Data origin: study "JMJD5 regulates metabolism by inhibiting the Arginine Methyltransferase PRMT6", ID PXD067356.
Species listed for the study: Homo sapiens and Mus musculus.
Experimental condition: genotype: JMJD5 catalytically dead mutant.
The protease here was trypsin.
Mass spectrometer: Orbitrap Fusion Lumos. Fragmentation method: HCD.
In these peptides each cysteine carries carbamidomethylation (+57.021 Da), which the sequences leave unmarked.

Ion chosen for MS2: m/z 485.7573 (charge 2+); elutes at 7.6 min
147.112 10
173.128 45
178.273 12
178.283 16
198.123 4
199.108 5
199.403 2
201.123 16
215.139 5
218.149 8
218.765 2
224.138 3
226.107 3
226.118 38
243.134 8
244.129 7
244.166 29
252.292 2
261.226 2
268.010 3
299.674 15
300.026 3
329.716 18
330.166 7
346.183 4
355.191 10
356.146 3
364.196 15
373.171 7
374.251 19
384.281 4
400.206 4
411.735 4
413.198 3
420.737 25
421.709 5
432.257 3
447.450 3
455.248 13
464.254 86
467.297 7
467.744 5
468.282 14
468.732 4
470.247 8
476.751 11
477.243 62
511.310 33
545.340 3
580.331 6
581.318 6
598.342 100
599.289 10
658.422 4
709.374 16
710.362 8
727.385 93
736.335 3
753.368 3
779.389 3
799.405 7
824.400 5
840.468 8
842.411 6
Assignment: (+43.01)-SLESHRAK
Match probability: 0.90
Formula: C39H67N15O14; Explained intensity: 61%; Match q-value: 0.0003; From protein: Centrosomal protein of 170 kDa (CEP170, Q5SW79); Residues whose order the peaks leave open: none
Peak labels: {"147.112": "y1", "201.123": "y2-NH3", "215.139": "int LE-CO", "218.149": "y2", "226.118": "b2-H2O", "243.134": "int LE", "244.129": "b2", "299.674": "y5(2+)", "330.166": "int LES", "355.191": "y6-H2O(2+)", "364.196": "y6(2+)", "373.171": "b3", "374.251": "y3", "411.735": "y7-H2O(2+)", "420.737": "y7(2+)", "476.751": "parent-H2O(2+)", "477.243": "parent-NH3(2+)", "511.310": "y4", "580.331": "y5-H2O", "581.318": "y5-NH3", "598.342": "y5", "709.374": "y6-H2O", "710.362": "y6-NH3", "727.385": "y6", "736.335": "b6-NH3", "753.368": "b6", "824.400": "b7", "840.468": "y7"}